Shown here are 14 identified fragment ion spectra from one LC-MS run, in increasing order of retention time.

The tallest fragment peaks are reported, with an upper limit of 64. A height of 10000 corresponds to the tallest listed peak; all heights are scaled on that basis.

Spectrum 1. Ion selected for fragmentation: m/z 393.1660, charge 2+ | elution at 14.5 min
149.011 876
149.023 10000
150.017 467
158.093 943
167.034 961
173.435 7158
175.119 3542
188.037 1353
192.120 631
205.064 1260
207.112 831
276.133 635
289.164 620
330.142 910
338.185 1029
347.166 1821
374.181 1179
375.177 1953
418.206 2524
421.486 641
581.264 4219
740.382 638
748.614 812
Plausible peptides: {"GM[Oxidation]YAGDR": "confident, 99%"}
Calculated mass: 784.3174 Da
Error: +0.1 ppm
Intensity explained: 34%
Annotated peaks: 158.093 y1-NH3 | 175.119 y1 | 205.064 b2 | 330.142 y3-NH3 | 347.166 y3 | 418.206 y4 | 581.264 y5

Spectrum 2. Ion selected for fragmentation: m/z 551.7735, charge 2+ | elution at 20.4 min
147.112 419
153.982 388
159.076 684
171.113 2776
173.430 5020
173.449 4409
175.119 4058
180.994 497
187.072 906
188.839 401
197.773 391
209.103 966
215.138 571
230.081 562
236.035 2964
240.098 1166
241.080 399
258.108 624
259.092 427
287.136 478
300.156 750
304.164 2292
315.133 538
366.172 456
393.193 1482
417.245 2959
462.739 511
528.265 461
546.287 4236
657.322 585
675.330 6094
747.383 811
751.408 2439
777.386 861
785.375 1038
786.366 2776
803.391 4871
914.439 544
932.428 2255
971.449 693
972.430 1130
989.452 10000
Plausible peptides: {"LGEQEEIER": "confident, 99%"}
Calculated mass: 1101.5302 Da
Error: +2.0 ppm
Intensity explained: 69%
Annotated peaks: 159.076 int(GE-CO) | 171.113 b2 | 175.119 y1 | 187.072 int(GE) | 240.098 int(EQ-H2O) | 241.080 int(EE-H2O) | 258.108 int(EQ) | 259.092 int(EE) | 287.136 y2-NH3 | 300.156 b3 | 304.164 y2 | 393.193 y6-H2O++ | 417.245 y3 | 546.287 y4 | 657.322 y5-H2O | 675.330 y5 | 785.375 y6-H2O | 786.366 y6-NH3 | 803.391 y6 | 932.428 y7 | 971.449 y8-H2O | 972.430 y8-NH3 | 989.452 y8

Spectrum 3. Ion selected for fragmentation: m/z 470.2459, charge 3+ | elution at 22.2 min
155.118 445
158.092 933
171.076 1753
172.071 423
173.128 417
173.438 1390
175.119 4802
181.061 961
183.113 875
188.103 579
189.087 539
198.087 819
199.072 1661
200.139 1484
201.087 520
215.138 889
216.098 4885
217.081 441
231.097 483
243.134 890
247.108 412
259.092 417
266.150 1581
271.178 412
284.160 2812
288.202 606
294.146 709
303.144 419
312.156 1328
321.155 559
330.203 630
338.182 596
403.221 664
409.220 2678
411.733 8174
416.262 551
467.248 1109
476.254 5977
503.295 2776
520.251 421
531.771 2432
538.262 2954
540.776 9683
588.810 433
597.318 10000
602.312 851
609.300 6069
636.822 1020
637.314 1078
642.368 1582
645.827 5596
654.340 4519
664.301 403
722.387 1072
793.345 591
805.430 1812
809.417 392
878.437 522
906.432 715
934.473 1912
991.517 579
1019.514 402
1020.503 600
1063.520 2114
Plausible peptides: {"TNIEEYRSQIR": "confident, 99%"}
Calculated mass: 1407.7106 Da
Error: +3.7 ppm
Intensity explained: 75%
Annotated peaks: 158.092 y1-NH3 | 175.119 y1 | 188.103 a2 | 198.087 b2-H2O | 199.072 b2-NH3 | 215.138 int(IE-CO) | 216.098 b2 | 231.097 int(EE-CO) | 243.134 int(IE) | 259.092 int(EE) | 271.178 y2-NH3 | 288.202 y2 | 312.156 b3-NH3 | 330.203 y5++ | 403.221 y6-NH3++ | 411.733 y6++ | 416.262 y3 | 467.248 y7-H2O++ | 476.254 y7++ | 503.295 y4 | 531.771 y8-H2O++ | 540.776 y8++ | 588.810 y9-NH3++ | 597.318 y9++ | 609.300 b10-NH3++ | 642.368 y5-NH3 | 645.827 y10-NH3++ | 654.340 y10++ | 805.430 y6-NH3 | 878.437 a7 | 906.432 b7 | 934.473 y7-NH3 | 1063.520 y8-NH3
Likely also present: ESIAEAYR, 2+, precursor 469.73. Ions: 217.081 b2 | 338.182 y2 | 409.220 y3 | 538.262 y4 | 722.387 y6 | 809.417 y7

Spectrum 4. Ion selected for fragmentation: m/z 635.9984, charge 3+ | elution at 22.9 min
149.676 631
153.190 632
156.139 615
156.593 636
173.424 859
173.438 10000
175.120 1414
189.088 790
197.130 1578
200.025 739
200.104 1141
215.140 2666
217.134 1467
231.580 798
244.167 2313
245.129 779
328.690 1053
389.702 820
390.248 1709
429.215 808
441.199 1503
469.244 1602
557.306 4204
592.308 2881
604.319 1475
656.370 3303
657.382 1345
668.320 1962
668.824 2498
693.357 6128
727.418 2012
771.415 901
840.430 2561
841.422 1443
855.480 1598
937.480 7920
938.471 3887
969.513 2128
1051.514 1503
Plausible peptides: {"KNSNIVAQNPFTSDSKR": "confident, 99%"}
Calculated mass: 1904.9704 Da
Error: +1.5 ppm
Intensity explained: 55%
Annotated peaks: 175.120 y1 | 189.088 int(TS) | 200.104 int(AQ) | 217.134 int(PF-CO) | 245.129 int(PF) | 328.690 b6++ | 390.248 y3 | 429.215 int(NSNI) | 469.244 y8++ | 557.306 b5 | 592.308 y5 | 656.370 b6 | 693.357 y6 | 727.418 b7 | 840.430 y7 | 855.480 b8 | 937.480 y8 | 969.513 b9 | 1051.514 y9

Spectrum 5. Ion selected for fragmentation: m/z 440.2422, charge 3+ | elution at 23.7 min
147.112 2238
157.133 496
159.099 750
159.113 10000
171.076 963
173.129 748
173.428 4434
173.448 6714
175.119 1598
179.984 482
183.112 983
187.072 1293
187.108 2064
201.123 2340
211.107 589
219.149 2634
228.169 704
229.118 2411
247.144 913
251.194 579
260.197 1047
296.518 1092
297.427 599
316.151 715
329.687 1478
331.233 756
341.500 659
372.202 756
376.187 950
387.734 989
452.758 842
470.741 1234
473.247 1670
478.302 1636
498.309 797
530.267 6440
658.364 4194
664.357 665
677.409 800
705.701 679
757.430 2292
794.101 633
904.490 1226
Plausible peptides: {"SVEVFVKGPGSGR": "confident, 99%"}
Calculated mass: 1317.7041 Da
Error: +0.5 ppm
Intensity explained: 57%
Annotated peaks: 159.113 a2 | 175.119 y1 | 187.108 b2 | 201.123 int(VE-CO) | 211.107 int(VE-H2O) | 219.149 int(VF-CO) | 228.169 int(VK) | 229.118 int(VE) | 247.144 int(VF) | 316.151 b3 | 329.687 y7++ | 376.187 y4 | 452.758 y9++ | 473.247 y5 | 530.267 y6 | 658.364 y7 | 757.430 y8 | 904.490 y9

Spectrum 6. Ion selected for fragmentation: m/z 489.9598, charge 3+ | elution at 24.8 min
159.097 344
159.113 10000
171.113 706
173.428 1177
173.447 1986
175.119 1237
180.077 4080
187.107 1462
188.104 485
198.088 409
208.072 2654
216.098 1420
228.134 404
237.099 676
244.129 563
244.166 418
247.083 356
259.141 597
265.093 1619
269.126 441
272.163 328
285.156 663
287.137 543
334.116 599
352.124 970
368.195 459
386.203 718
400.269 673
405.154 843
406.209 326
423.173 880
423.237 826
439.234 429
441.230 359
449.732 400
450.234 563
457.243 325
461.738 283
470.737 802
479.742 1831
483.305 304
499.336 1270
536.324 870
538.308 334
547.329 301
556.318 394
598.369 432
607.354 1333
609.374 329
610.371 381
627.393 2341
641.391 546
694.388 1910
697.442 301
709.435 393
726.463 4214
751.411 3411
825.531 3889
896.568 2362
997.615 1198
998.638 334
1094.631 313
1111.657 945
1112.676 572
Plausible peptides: {"SVGINTAVVQVRPK": "confident, 99%"}
Calculated mass: 1466.8569 Da
Error: +0.4 ppm
Intensity explained: 52%
Annotated peaks: 159.113 a2 | 171.113 int(GI) | 187.107 b2 | 188.104 int(NT-CO) | 198.088 int(NT-H2O) | 216.098 int(NT) | 228.134 int(IN) | 244.129 b3 | 244.166 y2 | 269.126 int(NTA-H2O) | 272.163 int(TAV) | 285.156 int(GIN) | 287.137 int(NTA) | 386.203 int(GINT) | 400.269 y3 | 483.305 int(VQVR) | 499.336 y4 | 547.329 y10-H2O++ | 610.371 y5-NH3 | 627.393 y5 | 641.391 y12++ | 709.435 y6-NH3 | 726.463 y6 | 825.531 y7 | 896.568 y8 | 997.615 y9 | 1094.631 y10-NH3 | 1111.657 y10

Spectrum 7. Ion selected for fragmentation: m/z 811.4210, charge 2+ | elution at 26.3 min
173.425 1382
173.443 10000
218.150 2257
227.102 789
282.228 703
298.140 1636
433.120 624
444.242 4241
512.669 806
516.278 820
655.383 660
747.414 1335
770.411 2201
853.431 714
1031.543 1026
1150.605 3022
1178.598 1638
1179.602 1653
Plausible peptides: {"EKRGAIDFNFPEAK": "fairly confident, 90%"}
Calculated mass: 1620.8260 Da
Error: +0.9 ppm
Intensity explained: 43%
Annotated peaks: 218.150 y2 | 298.140 int(PEA) | 444.242 y4 | 655.383 b6 | 770.411 b7 | 1031.543 b9 | 1178.598 b10 | 1179.602 b10 iso1

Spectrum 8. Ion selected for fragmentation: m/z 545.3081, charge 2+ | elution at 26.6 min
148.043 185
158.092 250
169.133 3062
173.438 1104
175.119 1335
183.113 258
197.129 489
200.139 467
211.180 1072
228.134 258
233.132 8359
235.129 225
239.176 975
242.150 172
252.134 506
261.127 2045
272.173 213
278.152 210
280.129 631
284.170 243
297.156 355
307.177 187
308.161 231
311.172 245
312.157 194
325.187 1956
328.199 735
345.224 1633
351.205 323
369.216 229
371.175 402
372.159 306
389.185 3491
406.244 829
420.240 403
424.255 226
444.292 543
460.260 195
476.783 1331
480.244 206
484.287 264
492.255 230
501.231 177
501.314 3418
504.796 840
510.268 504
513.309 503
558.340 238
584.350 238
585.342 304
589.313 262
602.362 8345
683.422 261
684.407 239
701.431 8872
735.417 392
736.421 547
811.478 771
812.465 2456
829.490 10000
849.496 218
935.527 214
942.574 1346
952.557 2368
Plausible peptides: {"M[Oxidation]LQVTGVGLR": "confident, 99%"}
Calculated mass: 1088.6012 Da
Error: +0.4 ppm
Intensity explained: 76%
Annotated peaks: 158.092 y1-NH3 | 175.119 y1 | 197.129 b2-CH4SO | 200.139 int(QV-CO) | 228.134 int(QV) | 233.132 a2 | 242.150 int(LQ) | 261.127 b2 | 325.187 b3-CH4SO | 328.199 y3-NH3 | 345.224 y3 | 371.175 b3-H2O | 372.159 b3-NH3 | 389.185 b3 | 406.244 y8-H2O++ | 424.255 b4-CH4SO | 444.292 y4 | 484.287 y5-NH3 | 501.314 y5 | 513.309 prec-CH4SO++ | 584.350 y6-H2O | 602.362 y6 | 683.422 y7-H2O | 684.407 y7-NH3 | 701.431 y7 | 811.478 y8-H2O | 812.465 y8-NH3 | 829.490 y8 | 942.574 y9

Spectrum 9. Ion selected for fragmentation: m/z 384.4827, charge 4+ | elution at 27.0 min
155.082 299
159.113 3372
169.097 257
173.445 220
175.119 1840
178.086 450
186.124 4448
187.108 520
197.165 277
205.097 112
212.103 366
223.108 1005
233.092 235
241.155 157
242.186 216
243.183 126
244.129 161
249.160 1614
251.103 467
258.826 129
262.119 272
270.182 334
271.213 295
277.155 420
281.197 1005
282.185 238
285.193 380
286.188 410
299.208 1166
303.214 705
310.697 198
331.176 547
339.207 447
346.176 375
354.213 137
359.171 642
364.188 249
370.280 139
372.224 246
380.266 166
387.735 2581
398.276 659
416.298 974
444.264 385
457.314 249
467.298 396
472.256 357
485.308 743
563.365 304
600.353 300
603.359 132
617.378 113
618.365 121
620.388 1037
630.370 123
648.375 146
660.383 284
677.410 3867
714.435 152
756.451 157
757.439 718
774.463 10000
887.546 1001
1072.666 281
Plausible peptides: {"LYSVGKIPGGFLKR": "confident, 99%"}
Calculated mass: 1533.9031 Da
Error: -0.9 ppm
Intensity explained: 87%
Annotated peaks: 155.082 int(PG) | 159.113 int(SV-CO) | 169.097 int(SV-H2O) | 175.119 y1 | 186.124 int(GK) | 187.108 int(SV) | 205.097 int(GF) | 212.103 int(PGG) | 223.108 int(YS-CO) | 233.092 int(YS-H2O) | 242.186 int(KI) | 244.129 int(SVG) | 249.160 a2 | 251.103 int(YS) | 258.826 y7+++ | 262.119 int(GGF) | 277.155 b2 | 282.185 y4++ | 285.193 int(VGK) | 286.188 y2-NH3 | 299.208 int(GKI) | 303.214 y2 | 310.697 y5++ | 339.207 y6++ | 346.176 b3-H2O | 359.171 int(PGGF) | 364.188 b3 | 372.224 b7-H2O++ | 387.735 y7++ | 398.276 int(VGKI) | 416.298 y3 | 472.256 int(PGGFL) | 563.365 y4 | 600.353 int(PGGFLK) | 603.359 y5-NH3 | 620.388 y5 | 648.375 b6 | 660.383 y6-NH3 | 677.410 y6 | 757.439 y7-NH3 | 774.463 y7 | 887.546 y8 | 1072.666 y10

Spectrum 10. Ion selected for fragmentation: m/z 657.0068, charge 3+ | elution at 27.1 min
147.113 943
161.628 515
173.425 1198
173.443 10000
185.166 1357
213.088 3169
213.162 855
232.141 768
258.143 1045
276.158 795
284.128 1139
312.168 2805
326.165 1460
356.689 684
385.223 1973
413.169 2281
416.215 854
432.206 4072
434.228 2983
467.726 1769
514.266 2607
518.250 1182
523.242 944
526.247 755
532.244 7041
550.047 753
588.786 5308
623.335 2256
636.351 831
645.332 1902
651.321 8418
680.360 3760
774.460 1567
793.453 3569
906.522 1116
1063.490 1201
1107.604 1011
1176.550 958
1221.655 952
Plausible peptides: {"IRDEHPDAEIIFVGTEK": "confident, 99%"}
Calculated mass: 1967.9953 Da
Error: +1.7 ppm
Intensity explained: 69%
Annotated peaks: 147.113 y1 | 213.088 int(PD) | 258.143 y2-H2O | 276.158 y2 | 284.128 int(PDA) | 326.165 b5++ | 385.223 b3 | 413.169 int(PDAE) | 416.215 y4-H2O | 432.206 b7++ | 434.228 y4 | 467.726 b8++ | 514.266 b4 | 523.242 b9-H2O++ | 532.244 b9++ | 588.786 b10++ | 645.332 b11++ | 651.321 b5 | 680.360 y6 | 793.453 y7 | 906.522 y8 | 1063.490 b9 | 1176.550 b10 | 1221.655 y11

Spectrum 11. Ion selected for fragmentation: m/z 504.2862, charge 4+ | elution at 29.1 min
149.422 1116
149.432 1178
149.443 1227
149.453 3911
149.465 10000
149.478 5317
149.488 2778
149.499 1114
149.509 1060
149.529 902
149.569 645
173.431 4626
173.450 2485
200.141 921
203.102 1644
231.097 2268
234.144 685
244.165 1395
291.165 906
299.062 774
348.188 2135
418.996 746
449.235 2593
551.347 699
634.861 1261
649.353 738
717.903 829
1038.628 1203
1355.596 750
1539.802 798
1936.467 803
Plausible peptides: {"TEVDKLRLELAPSLTGGSK": "fairly confident, 90%"}
Calculated mass: 2013.1106 Da
Error: +2.5 ppm
Intensity explained: 23%
Annotated peaks: 203.102 a2 | 231.097 b2 | 234.144 y2 | 291.165 y3 | 348.188 y4 | 449.235 y5 | 634.861 b11++ | 649.353 y7 | 717.903 b13-H2O++

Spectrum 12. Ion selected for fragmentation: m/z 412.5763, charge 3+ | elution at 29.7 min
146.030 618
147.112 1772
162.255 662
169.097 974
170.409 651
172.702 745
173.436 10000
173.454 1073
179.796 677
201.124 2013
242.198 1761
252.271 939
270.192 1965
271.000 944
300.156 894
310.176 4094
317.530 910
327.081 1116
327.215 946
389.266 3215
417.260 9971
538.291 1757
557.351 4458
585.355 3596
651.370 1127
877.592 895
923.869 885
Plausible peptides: {"RIFPAIDIYK": "confident, 99%"}
Calculated mass: 1234.7074 Da
Error: -0.3 ppm
Intensity explained: 61%
Annotated peaks: 147.112 y1 | 169.097 int(PA) | 242.198 a2 | 270.192 b2 | 300.156 int(AID) | 310.176 y2 | 389.266 a3 | 417.260 b3 | 538.291 y4 | 557.351 a5 | 585.355 b5 | 651.370 y5

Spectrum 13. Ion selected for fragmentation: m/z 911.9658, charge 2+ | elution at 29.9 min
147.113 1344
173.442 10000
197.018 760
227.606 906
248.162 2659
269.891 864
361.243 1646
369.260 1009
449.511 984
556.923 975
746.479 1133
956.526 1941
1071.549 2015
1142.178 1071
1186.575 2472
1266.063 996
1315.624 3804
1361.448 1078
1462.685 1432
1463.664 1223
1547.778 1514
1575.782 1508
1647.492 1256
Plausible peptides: {"VLRPEFVDDDEFLTK": "confident, 99%"}
Calculated mass: 1821.9149 Da
Error: +1.2 ppm
Intensity explained: 50%
Annotated peaks: 147.113 y1 | 248.162 y2 | 361.243 y3 | 369.260 b3 | 956.526 b8 | 1071.549 b9 | 1186.575 b10 | 1315.624 b11 | 1462.685 b12 | 1547.778 a13 | 1575.782 b13

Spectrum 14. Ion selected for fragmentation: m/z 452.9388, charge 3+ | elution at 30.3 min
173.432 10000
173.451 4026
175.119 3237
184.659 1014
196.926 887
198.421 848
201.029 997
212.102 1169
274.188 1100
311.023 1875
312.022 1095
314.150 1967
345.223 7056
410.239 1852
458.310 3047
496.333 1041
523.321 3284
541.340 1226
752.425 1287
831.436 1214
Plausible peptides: {"EGKLLPNFIAVR": "confident, 99%"}
Calculated mass: 1355.7925 Da
Error: +1.5 ppm
Intensity explained: 48%
Annotated peaks: 175.119 y1 | 212.102 int(PN) | 274.188 y2 | 345.223 y3 | 410.239 b4-H2O | 458.310 y4 | 523.321 b5-H2O | 541.340 b5 | 752.425 b7

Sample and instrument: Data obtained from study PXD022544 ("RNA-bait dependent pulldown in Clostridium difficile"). The sample was sourced from Clostridioides difficile 630. Bait RNAs coupled to adaptor-biotin streptavidin Dynabeads M-270; lysate applied, washed, eluted with LDS sample buffer; LC-MS/MS on Orbitrap Fusion. Sample details: strain: 630; material: cell lysate; extract: RNA-bait pull-down eluate (streptavidin beads). The protein sample was treated with trypsin for digestion. The instrument in this experiment was Orbitrap Fusion; ions were fragmented by HCD.